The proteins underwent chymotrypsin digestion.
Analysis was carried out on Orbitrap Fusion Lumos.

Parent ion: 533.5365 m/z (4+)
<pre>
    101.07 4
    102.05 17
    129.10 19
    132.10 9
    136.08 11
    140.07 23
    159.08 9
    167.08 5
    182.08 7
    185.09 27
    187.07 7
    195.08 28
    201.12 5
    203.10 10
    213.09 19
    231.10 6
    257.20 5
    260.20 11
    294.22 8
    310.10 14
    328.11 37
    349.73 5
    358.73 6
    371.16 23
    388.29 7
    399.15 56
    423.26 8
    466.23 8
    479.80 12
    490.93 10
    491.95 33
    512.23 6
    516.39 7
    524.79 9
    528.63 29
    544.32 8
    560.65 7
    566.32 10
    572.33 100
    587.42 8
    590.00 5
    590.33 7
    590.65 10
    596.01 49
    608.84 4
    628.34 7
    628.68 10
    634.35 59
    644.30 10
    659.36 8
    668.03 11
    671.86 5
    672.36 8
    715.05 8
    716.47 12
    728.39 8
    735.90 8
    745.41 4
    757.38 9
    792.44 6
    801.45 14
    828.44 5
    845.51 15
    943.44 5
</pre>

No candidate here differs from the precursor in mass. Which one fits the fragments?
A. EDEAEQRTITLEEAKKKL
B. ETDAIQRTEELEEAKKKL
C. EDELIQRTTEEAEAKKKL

B (ETDAIQRTEELEEAKKKL). The b and y ions that match come to 12 for A, 21 for B and 9 for C.

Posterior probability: 99%
Matched peaks: y14+++ at 572.33; y16+++ at 634.35; b4-H2O at 399.15; y15+++ at 596.01; b3-H2O at 328.11; y12+++ at 491.95; b2-H2O at 213.09; a1 at 102.05; y7 at 845.51; y13++ at 801.45; y6 at 716.47; y8++ at 479.80; y17+++ at 668.03; y2 at 260.20; a2 at 203.10; y1 at 132.10; int(DA-CO) at 159.08; y5++ at 294.22; y9++ at 544.32; y7++ at 423.26; y5 at 587.42; y11++ at 659.36; y3 at 388.29; y4 at 516.39; int(DA) at 187.07; b5-H2O at 512.23; y13-H2O++ at 792.44; b2 at 231.10; y6++ at 358.73; y6-H2O++ at 349.73; int(KK) at 257.20; y10++ at 608.84; immonium Q at 101.07